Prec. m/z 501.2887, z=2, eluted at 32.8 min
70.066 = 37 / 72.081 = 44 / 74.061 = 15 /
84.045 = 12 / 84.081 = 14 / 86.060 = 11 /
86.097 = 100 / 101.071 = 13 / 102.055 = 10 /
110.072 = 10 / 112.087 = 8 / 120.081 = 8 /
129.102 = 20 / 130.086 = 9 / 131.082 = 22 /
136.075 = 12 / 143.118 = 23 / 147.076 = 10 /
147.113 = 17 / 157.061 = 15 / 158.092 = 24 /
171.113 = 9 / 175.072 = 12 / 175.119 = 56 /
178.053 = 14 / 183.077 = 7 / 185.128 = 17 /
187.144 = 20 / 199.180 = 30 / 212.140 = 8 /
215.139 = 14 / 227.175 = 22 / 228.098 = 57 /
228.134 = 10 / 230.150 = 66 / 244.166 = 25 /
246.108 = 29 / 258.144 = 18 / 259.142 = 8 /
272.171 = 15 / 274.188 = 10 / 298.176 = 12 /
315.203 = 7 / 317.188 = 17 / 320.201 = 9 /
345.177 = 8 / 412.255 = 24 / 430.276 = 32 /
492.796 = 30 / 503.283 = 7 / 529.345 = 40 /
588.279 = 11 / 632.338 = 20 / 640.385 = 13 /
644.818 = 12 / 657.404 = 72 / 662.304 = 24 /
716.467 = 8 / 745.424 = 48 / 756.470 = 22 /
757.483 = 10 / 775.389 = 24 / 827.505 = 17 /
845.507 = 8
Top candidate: SSAVQVLAAR (secure)
Modified residues: none; Calculated mass: 1000.5665 Da; Precursor error: -3.7 ppm; Explained intensity: 50%; Bonds covered: 6 of 9; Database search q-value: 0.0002; From protein: Arginine--tRNA ligase (argS, A0A9R0P5A8); Organism: Amycolatopsis mediterranei
Fragment ions: 175.119 (y1); 430.276 (y4); 529.345 (y5); 657.404 (y6); 756.470 (y7); 827.505 (y8); 175.072 (b2); 246.108 (b3); 345.177 (b4); 158.092 (y1-NH3); 157.061 (b2-H2O); 228.098 (b3-H2O); 147.076 (a2); 143.118 (AV-CO internal); 171.113 (AV internal); 185.128 (LA internal); 228.134 (VQ internal); 258.144 (SAV internal); 412.255 (QVLA internal); 72.081 (V immonium); 84.045 (Q-NH3 immonium); 86.097 (L/I immonium); 101.071 (Q immonium); 112.087 (R-NH3 immonium)

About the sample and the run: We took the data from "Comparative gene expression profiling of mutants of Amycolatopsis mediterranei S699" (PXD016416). Sample source (organism): Amycolatopsis mediterranei S699. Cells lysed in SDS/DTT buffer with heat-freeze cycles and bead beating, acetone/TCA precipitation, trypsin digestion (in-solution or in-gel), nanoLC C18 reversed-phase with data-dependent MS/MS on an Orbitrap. Protease: trypsin. Note that the instrument was Q Exactive.